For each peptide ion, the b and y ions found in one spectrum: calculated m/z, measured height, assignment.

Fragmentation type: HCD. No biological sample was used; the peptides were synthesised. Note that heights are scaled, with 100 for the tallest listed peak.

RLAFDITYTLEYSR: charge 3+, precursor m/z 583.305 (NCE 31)
175.119	11	y1
262.151	8	y2
270.192	1	b2
302.166	2	b5++
334.174	2	y5++
341.230	5	b3
358.708	2	b6++
384.698	2	y6++
409.232	15	b7++
425.214	32	y3
466.230	3	y7++
488.298	7	b4
541.287	6	b9++
554.257	76	y4
597.830	1	b10++
603.325	100	b5
667.341	61	y5
716.409	51	b6
768.389	76	y6
817.457	50	b7
931.452	39	y7
980.520	16	b8
1032.500	11	y8
1081.568	9	b9
1194.652	2	b10

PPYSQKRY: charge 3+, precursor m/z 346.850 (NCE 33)
338.182	14	y2
341.188	15	y5++
422.719	11	y6++
466.277	18	y3
471.246	16	y7++
594.336	11	y4
681.368	100	y5
844.431	65	y6

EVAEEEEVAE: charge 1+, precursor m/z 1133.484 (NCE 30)
148.060	10	y1
219.098	14	y2
229.118	52	b2
300.155	48	b3
429.198	68	b4
558.241	76	b5
687.283	100	b6
816.326	92	b7
915.394	15	b8

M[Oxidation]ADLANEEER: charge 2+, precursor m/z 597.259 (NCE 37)
175.119	39	y1
219.080	70	b2
304.162	42	y2
334.107	55	b3
433.204	20	y3
447.191	6	b4
518.228	1	b5
562.247	16	y4
676.290	57	y5
747.327	100	y6
860.411	77	y7
975.438	65	y8
1046.475	21	y9

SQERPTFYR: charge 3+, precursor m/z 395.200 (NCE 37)
175.119	80	y1
216.098	14	b2
338.182	45	y2
342.179	18	y5++
420.230	31	y6++
484.751	40	y7++
485.251	71	y3
501.242	3	b4
548.780	9	y8++
586.298	41	y4
683.351	100	y5
699.342	2	b6

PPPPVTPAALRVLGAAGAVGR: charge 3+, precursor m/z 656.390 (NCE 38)
175.119	10	y1
195.113	13	b2
232.140	1	y2
459.267	3	y5
530.305	2	y6
601.342	1	y7
605.873	3	y13++
641.391	5	y14++
658.363	8	y8
689.917	54	y15++
740.441	37	y16++
771.447	7	y9
789.976	25	y17++
828.461	1	b9
838.502	100	y18++
870.516	5	y10
887.028	82	y19++
935.555	11	y20++

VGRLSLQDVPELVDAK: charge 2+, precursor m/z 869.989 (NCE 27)
147.113	1	y1
218.150	5	y2
333.177	3	y3
545.329	1	y5
771.425	4	y7
869.484	15	b8
870.493	100	y8
968.552	6	b9
1194.648	2	b11
1307.732	1	b12
1406.800	2	b13
1521.827	3	b14

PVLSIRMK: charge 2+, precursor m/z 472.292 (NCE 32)
147.113	7	y1
197.128	40	b2
278.153	2	y2
310.213	4	b3
333.719	1	b6++
374.231	4	y6++
397.245	1	b4
423.765	3	y7++
434.254	3	y3
547.338	5	y4
634.370	35	y5
747.455	100	y6
846.523	27	y7

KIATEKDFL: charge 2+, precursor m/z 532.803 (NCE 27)
132.102	8	y1
242.186	19	b2
279.170	14	y2
313.223	6	b3
393.721	8	b7++
394.197	1	y3
414.271	3	b4
467.256	39	b8++
522.292	10	y4
543.314	7	b5
651.335	10	y5
671.409	8	b6
752.383	17	y6
786.436	15	b7
823.420	100	y7
933.504	8	b8
936.504	45	y8

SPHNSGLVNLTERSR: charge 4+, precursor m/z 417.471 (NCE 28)
175.119	3	y1
209.630	2	y3++
322.151	1	b3
324.675	7	y5++
325.517	1	y8+++
347.169	3	b7++
381.217	15	y6++
436.194	2	b4
438.238	100	y7++
487.773	79	y8++
494.931	3	y13+++
527.281	3	y14+++
544.315	9	y9++
572.825	7	y10++
580.247	10	b6
616.341	3	y11++
673.363	4	y12++
693.331	18	b7

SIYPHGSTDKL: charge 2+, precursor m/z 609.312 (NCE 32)
132.102	6	y1
201.123	50	b2
260.197	19	y2
364.187	8	b3
375.224	2	y3
379.196	42	y7++
427.722	37	y8++
461.239	1	b4
476.271	2	y4
509.254	24	y9++
543.764	2	b10++
563.304	5	y5
598.298	3	b5
620.325	28	y6
655.320	2	b6
742.352	4	b7
757.384	31	y7
843.400	2	b8
854.437	100	y8
958.427	11	b9
1017.500	31	y9

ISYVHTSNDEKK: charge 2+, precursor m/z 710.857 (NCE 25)
147.113	19	y1
201.123	6	b2
275.208	36	y2
364.187	40	b3
404.250	32	y3
463.255	21	b4
479.733	34	y8++
519.277	4	y4
529.267	25	y9++
600.314	38	b5
610.799	66	y10++
633.320	6	y5
637.804	19	b11++
654.315	51	y11++
701.362	15	b6
720.352	28	y6
788.394	4	b7
821.400	66	y7
902.437	6	b8
958.459	100	y8
1017.464	25	b9
1057.527	21	y9
1146.506	53	b10
1220.591	9	y10
1274.601	26	b11